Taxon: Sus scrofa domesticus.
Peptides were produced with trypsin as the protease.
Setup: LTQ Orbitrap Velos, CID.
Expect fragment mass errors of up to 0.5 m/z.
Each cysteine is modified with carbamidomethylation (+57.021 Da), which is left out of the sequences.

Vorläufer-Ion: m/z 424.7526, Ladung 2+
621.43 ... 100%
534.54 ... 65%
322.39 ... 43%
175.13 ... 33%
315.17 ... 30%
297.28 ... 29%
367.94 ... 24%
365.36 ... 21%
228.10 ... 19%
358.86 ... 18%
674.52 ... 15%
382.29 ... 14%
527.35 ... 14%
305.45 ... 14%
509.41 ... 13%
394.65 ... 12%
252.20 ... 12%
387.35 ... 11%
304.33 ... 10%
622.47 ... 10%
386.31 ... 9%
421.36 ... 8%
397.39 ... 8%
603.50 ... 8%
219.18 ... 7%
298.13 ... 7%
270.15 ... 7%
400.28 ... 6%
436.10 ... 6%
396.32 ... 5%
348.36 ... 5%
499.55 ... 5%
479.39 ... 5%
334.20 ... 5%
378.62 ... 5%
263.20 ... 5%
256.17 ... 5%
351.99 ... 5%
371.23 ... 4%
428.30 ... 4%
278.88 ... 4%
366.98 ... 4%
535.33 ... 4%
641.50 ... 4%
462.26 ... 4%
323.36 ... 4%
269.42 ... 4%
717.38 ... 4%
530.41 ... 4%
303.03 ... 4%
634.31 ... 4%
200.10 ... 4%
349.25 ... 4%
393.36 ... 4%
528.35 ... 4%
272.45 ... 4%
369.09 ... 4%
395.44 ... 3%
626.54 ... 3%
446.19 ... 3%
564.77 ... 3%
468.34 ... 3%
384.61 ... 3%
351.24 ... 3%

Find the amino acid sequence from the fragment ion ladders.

Taking the precursor at m/z 424.7526 with its charge of 2+, we get a neutral mass of 847.491 Da.

y series, read from the C-terminus, starting from water plus a proton (19.018):
y1 175.13: +156.11 = R
y2 322.39: +147.26 = F
y3 421.36: +98.97 = V
y4 534.54: +113.18 = L/I
y5 621.43: +86.89 = S
Spacing between the final y ion and MH+: 227.07 = tentatively A + R, or K/Q + V, or L/I + N, order unknown

With a proton (1.007) as the starting point, the b ladder from the N-terminus reads:
b? 228.10: +227.09 = tentatively A + R, or K/Q + V, or L/I + N, order unknown
b? 315.17: +87.07 = S
b? 428.30: +113.13 = L/I
b? 527.35: +99.05 = V
b? 674.52: +147.17 = F
From the last b ion to the whole peptide (MH+ - H2O): 155.97 = R

That gives <227.09>SLVFR; these steps do not settle the rest. Leu and Ile weigh the same, so both are written L.

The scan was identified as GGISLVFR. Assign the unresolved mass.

227.09 Da is GGI, whose residues add up to 227.127.
Peptide mass: 847.492 Da (calculated).

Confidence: very high, 99%
Fragment matches:
175.13: y1
200.10: a3
228.10: b3
297.28: b4-18
304.33: y2-18
315.17: b4
322.39: y2
367.94: y6^2
421.36: y3
428.30: b5
509.41: b6-18
527.35: b6
528.35: b6 iso1
534.54: y4
603.50: y5-18
621.43: y5
622.47: y5 iso1
674.52: b7